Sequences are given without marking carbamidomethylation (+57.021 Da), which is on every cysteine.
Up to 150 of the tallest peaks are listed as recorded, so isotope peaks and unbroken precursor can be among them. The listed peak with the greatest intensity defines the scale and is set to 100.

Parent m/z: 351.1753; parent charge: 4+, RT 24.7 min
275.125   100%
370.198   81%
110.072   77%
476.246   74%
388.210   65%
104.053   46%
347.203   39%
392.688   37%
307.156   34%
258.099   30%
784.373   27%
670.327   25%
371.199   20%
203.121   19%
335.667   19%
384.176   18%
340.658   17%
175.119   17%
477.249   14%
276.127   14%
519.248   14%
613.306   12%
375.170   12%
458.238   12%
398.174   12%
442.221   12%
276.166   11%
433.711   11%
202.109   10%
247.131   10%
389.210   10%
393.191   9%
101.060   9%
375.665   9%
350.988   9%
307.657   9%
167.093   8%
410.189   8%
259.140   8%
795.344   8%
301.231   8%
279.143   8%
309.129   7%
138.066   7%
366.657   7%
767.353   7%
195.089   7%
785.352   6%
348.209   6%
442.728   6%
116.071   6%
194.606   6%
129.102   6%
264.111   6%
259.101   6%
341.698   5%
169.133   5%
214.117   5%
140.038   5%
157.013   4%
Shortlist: {"HHIMVNGHEATR": "99%"}
Modifications: none; Chemical formula: C58H92N22O17S; Calculated mass: 1400.6732 Da; Mass error: -0.8 ppm; Matched intensity: 80%; Bond coverage: 10 of 11; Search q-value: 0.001; Protein match: Alpha-glucosidase (susB, D8DXY7); Position in protein: 485-496; Protein's organism: Segatella baroniae; Measured neutral mass: 1400.672 Da; Residues the ladder does not order: none
Ions assigned: 175.119: y1, 276.166: y2, 347.203: y3, 476.246: y4, 613.306: y5, 307.156: y5^2, 670.327: y6, 335.667: y6^2, 784.373: y7, 392.688: y7^2, 442.221: y8^2, 275.125: b2, 138.066: b2^2, 388.210: b3, 194.606: b3^2, 519.248: b4, 259.140: y2-17, 458.238: y4-18, 767.353: y7-17, 384.176: y7-17^2, 433.711: y8-17^2, 370.198: b3-18, 247.131: a2, 167.093: int(GH-28), 195.089: int(GH), 214.117: int(VN), 309.129: int(NGH), 104.053: Imm-M, 110.072: Imm-H, 276.127: b2+i, 307.657: y5^2+i, 348.209: y3+i, 371.199: b3-18+i, 389.210: b3+i, 393.191: y7^2+i, 477.249: y4+i

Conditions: This sample is of Segatella baroniae B14 origin. Sample details: strain: B14; material: cells; medium: M2-B. The peptides come from proteins digested with trypsin. Setup: Q Exactive HF, HCD.